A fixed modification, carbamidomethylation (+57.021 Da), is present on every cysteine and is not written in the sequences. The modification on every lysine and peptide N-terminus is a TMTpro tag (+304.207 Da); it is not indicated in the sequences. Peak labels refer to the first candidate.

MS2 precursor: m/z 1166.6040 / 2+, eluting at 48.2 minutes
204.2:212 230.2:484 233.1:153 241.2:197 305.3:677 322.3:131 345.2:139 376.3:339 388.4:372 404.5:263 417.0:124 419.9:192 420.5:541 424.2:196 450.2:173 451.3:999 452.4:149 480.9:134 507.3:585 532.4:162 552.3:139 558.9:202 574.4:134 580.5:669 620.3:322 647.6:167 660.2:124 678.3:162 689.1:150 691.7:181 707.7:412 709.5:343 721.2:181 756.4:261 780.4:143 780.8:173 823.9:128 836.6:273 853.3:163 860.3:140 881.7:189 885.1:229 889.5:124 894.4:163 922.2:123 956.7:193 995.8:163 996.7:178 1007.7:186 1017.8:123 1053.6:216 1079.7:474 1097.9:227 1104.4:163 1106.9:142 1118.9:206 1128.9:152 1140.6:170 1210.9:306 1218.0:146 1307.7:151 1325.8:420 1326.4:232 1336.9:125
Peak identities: 420.5: b1; 451.3: y1; 452.4: y1 13C; 507.3: b2; 580.5: y2; 620.3: b3; 707.7: b4; 709.5: y3; 780.8: y4; 881.7: b6; 894.4: y5; 996.7: b7; 1007.7: y6; 1079.7: b8-H2O; 1210.9: b9; 1307.7: b10-H2O; 1325.8: b10; 1336.9: y9
Likeliest peptide: DSLSSSDTLDLNAEEK - 0.99
Modified residues: only the fixed ones | Precursor mass error: -0.2 ppm | Bond coverage: 13 of 15 | Protein: [F-actin]-monooxygenase MICAL3 (Mical3, Q8CJ19) | Species: Mus musculus | Observed mass: 2331.193 Da | Stretches of unproven order: T8-L9

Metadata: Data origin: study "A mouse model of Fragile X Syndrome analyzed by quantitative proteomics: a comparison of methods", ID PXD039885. The sample originates from Mus musculus. The digestion used trypsin. Note that the data were acquired on Orbitrap Eclipse with HCD fragmentation. Fragment tolerance: 0.5 m/z.